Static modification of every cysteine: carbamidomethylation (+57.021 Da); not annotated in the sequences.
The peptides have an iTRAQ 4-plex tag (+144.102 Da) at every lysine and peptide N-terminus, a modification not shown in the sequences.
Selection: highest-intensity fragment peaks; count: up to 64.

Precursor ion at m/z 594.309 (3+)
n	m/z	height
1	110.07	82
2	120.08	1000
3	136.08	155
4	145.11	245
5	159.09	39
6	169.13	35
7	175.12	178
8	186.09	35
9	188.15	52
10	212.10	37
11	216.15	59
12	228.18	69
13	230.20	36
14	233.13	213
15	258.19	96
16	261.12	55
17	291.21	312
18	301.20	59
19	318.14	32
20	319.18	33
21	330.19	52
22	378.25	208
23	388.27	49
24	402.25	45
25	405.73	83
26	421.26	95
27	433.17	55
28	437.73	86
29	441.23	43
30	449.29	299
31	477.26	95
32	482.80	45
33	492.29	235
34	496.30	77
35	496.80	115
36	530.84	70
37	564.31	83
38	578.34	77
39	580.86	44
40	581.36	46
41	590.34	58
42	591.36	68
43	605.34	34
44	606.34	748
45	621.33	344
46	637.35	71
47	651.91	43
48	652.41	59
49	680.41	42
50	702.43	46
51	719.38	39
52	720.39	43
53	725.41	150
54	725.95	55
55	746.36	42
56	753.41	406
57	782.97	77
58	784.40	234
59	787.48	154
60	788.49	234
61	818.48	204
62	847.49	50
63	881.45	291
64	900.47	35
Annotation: 291.21 is y1 | 378.25 is y2 | 449.29 is y3 | 564.31 is y4 | 621.33 is y5 | 784.40 is y6 | 881.45 is y7 | 441.23 is y7++ | 258.19 is b1 | 421.26 is b2 | 492.29 is b3 | 606.34 is b4 | 753.41 is b5 | 900.47 is b6 | 230.20 is a1 | 578.34 is a4 | 725.41 is a5 | 186.09 is int AN | 233.13 is int PY-CO | 261.12 is int PY | 318.14 is int PYG | 433.17 is int PYGD | 120.08 is imm(F) | 136.08 is imm(Y) | 145.11 is cleaved tag
Best hit: IYANFFPYGDASK (near certain)
Order not shown by the fragments: none

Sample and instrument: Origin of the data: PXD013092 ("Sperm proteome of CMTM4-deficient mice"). The analysed material came from Mus musculus. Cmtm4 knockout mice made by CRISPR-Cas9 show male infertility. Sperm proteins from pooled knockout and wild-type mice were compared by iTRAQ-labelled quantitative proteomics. Recorded for this sample: material: sperm; itraq mix: Cmtm4 knockout and wild type. Peptides were generated by digestion with trypsin. The data come from Q Exactive.